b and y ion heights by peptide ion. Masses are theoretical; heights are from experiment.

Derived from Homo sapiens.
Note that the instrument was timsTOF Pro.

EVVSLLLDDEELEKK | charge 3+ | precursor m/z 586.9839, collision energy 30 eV
-----
229.1183|7104 b2
275.2078|8423 y2
445.7269|3618 y7++
503.2404|4343 y8++
528.3028|5986 b5
559.7824|5327 y9++
616.3245|5854 y10++
646.3770|5132 y5
672.8665|5854 y11++
716.3825|6973 y12++
765.9167|7173 y13++
775.4196|10000 y6
815.4509|3816 y14++
890.4465|2830 y7
1005.4735|3618 y8
1118.5576|2698 y9
1231.6416|592 y10
-----

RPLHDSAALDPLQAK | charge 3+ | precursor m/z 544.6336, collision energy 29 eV
-----
252.6557|7290 b4++
346.2085|6821 y3
353.6852|7476 b6++
367.2452|10000 b3
424.7223|8877 b8++
504.3041|5420 b4
538.7778|8130 b10++
556.3453|7290 y5
619.3311|2524 b5
671.3723|4766 y6
706.3631|4392 b6
777.4002|5981 b7
784.4564|6729 y7
848.4373|4485 b8
1076.5483|1028 b10
-----

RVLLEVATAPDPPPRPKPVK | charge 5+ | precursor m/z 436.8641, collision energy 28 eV
-----
246.1812|4443 y2
343.2340|3333 y3
369.2609|3281 b3
411.2714|6509 y7++
459.7978|8252 y8++
482.3449|2856 b4
508.3242|6401 y9++
611.3875|10000 b5
710.4559|2698 b6
724.4828|529 y6
781.4930|2964 b7
821.5356|3015 y7
918.5883|3333 y8
919.5359|5132 b17++
953.5778|1376 b9
1015.6411|2328 y9
1227.7208|3123 y11
-----

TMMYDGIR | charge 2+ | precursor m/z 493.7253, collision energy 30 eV
-----
288.2030|1953 y2
345.2245|7070 y3
460.2514|2930 y4
623.3148|5825 y5
754.3552|10000 y6
885.3958|1953 y7
-----

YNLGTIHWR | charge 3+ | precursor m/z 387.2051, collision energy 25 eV
-----
249.6322|4614 y3++
278.1135|4834 b2
361.1983|2913 y2
385.2088|4175 y6++
441.7509|10000 y7++
498.2572|3022 y3
611.3412|1263 y4
769.4104|5605 y6
-----

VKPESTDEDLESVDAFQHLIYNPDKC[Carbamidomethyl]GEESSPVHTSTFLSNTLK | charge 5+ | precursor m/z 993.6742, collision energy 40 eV
-----
228.1707|7388 b2
541.2980|9458 b5
624.8328|10000 y11++
675.4036|7476 y6
722.8934|4324 y13++
772.8517|4504 b14++
822.4720|4504 y7
886.4153|8018 b8
923.5197|4504 y8
967.4787|9009 y18++
1001.4422|5044 b9
1010.5517|2252 y9
1111.5415|7837 y20++
1111.5994|2612 y10
-----

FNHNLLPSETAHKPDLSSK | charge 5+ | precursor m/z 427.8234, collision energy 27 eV
-----
234.1448|4316 y2
321.1768|8267 y3
399.1775|7266 b3
434.2609|3040 y4
513.2205|6050 b4
542.2933|2340 y10++
549.2878|5107 y5
626.3045|7266 b5
646.3406|10000 y6
650.3306|3010 y12++
739.3886|2006 b6
774.4356|2644 y7
911.4945|1671 y8
951.4789|1246 b17++
982.5316|274 y9
-----

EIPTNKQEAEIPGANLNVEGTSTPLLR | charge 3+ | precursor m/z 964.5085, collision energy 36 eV
-----
288.2030|1730 y2
340.1867|2382 b3
441.2344|1483 b4
487.2693|1708 y9++
498.3398|4585 y4
506.2589|2472 b9++
536.8035|1753 y10++
555.2773|1550 b5
570.7802|6694 b10++
593.8250|2023 y11++
599.3875|3079 y5
627.3223|2314 b11++
675.8486|1169 b12++
683.3723|1078 b6
686.4196|2698 y6
704.3594|2247 b13++
707.3884|1393 y13++
739.8779|3303 b14++
742.9070|3213 y14++
771.4177|1349 y15++
787.4672|1775 y7
796.8994|1887 b15++
811.4308|1865 b7
819.9441|10000 y16++
844.4887|4966 y8
853.4414|2629 b16++
876.4861|2023 y17++
910.4629|2045 b17++
940.4734|1349 b8
941.0074|1910 y18++
959.9971|1978 b18++
973.5313|1843 y9
976.5260|1259 y19++
1011.5106|2157 b9
1024.5184|2854 b19++
1053.0291|2068 b20++
1072.5997|1461 y10
1140.5531|1686 b10
1147.0690|202 b22++
1169.1240|1775 y22++
1186.6426|2854 y11
1197.5928|1438 b23++
1226.1455|584 y23++
1253.6372|1124 b11
1276.6694|1416 y24++
1299.7267|1505 y12
1325.1958|719 y25++
1350.6899|854 b12
1359.2032|966 b26++
1413.7697|1124 y13
1541.8282|427 y15
1638.8810|247 y16
-----

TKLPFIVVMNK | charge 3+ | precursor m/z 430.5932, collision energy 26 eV
-----
294.1812|6914 b5++
392.1962|6260 y3
440.2867|3552 b4
474.2728|7197 y8++
491.2646|6260 y4
587.3552|8223 b5
590.3331|8599 y5
700.4392|6357 b6
703.4171|10000 y6
799.5076|5889 b7
-----

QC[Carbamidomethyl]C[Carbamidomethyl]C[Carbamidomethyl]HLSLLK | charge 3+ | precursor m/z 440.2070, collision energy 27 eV
-----
260.1969|2386 y2
289.0965|8237 b2
355.7316|10000 y6++
373.2809|2898 y3
435.7469|6592 y7++
460.3130|3579 y4
515.7623|5684 y8++
573.3970|4773 y5
595.7776|1136 y9++
710.4559|2615 y6
870.4866|4092 y7
-----

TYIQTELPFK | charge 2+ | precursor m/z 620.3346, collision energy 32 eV
-----
265.1183|3157 b2
294.1812|5317 y2
391.2340|10000 y3
504.3181|4526 y4
633.3607|3420 y5
734.4083|6787 y6
736.3512|1685 b6
862.4669|3052 y7
975.5510|4421 y8
-----

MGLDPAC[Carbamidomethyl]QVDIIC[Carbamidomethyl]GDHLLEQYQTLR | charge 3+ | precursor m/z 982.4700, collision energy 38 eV
-----
302.1533|3162 b3
417.1802|5938 b4
514.2330|3806 b5
517.3093|8647 y4
585.2701|2388 b6
808.4312|4517 y6
929.9777|3096 y15++
937.4738|3484 y7
987.4911|4128 y16++
1004.9681|10000 b18++
1050.5579|645 y8
1069.4894|2064 b19++
1087.4547|4646 b10
1101.0546|5420 y18++
1181.0699|5420 y19++
1265.1149|3806 y21++
-----

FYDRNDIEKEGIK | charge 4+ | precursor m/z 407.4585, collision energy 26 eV
-----
317.2183|6509 y3
406.1721|10000 b6++
446.2609|5479 y4
574.3559|1904 y5
582.2671|6587 b4
601.3304|6113 y10++
658.8439|6826 y11++
703.3985|3889 y6
811.3369|5000 b6
924.4210|3967 b7
-----